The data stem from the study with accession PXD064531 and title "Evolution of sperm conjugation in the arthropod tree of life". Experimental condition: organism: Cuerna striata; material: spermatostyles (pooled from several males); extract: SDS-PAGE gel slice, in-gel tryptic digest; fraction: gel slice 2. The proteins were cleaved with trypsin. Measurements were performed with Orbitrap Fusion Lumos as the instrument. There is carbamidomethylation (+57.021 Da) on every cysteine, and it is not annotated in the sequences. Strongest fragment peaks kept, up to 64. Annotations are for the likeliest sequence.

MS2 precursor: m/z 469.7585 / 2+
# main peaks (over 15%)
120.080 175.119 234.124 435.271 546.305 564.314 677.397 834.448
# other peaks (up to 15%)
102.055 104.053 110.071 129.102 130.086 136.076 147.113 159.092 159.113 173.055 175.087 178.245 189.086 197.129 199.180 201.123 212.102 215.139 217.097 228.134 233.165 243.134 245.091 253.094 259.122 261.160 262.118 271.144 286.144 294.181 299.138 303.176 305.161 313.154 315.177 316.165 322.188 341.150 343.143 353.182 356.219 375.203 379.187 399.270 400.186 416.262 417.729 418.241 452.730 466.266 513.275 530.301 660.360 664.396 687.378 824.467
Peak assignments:
y1	175.12
y2	322.19
y3	435.27
y4	564.31
y5	677.40
y6	824.47
b2	262.12
b3	375.20
y2-NH3	305.16
y3-NH3	418.24
y4-H2O	546.31
b2-NH3	245.09
a2	234.12
internal IE-CO	215.14
internal FI-CO	233.17
internal IE	243.13
internal FI	261.16
internal IEL	356.22
imm. E	102.06
imm. F	120.08
Proposed sequence: NFIELFR (very strong)
Theoretical neutral mass: 937.5022 Da
Precursor error: +0.3 ppm
Intensity explained: 70%
Cleavages seen: 6 of 6
Residues the ladder does not order: none